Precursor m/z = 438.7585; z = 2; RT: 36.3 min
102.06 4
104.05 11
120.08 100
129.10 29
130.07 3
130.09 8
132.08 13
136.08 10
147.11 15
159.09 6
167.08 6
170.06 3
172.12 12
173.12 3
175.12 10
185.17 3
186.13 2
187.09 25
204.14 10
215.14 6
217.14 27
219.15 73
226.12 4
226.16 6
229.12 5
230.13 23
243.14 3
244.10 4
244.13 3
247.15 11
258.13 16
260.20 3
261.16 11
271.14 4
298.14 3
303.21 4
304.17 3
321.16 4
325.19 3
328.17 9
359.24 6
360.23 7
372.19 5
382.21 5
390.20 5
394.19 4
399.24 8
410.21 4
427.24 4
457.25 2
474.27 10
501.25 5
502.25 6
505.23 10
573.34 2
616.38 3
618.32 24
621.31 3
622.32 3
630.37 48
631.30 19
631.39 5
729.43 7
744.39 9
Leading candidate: FVGVNGVGK
Match confidence: firm, 99%
PTMs: none
Chemical formula: C40H65N11O11
Precursor error: +18.2 ppm
Share of listed intensity explained: 42%
Bond coverage: 8 of 8
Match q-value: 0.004
Observed mass: 875.502 Da
Fragment annotation: 147.11 [y1], 204.14 [y2], 303.21 [y3], 360.23 [y4], 474.27 [y5], 573.34 [y6], 729.43 [y8], 247.15 [b2], 304.17 [b3], 129.10 [y1-H2O], 130.09 [y1-NH3], 186.13 [y2-H2O], 457.25 [y5-NH3], 219.15 [a2], 271.14 [internal-GVN], 328.17 [internal-GVNG], 120.08 [immonium F]

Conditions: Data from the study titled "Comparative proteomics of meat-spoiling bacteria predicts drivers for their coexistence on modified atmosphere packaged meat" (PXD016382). The sample: material: bacterial cells; medium: meat simulation medium; time: exponential growth phase. Proteolysis: trypsin. Instrument and fragmentation method: Q Exactive HF-X, HCD.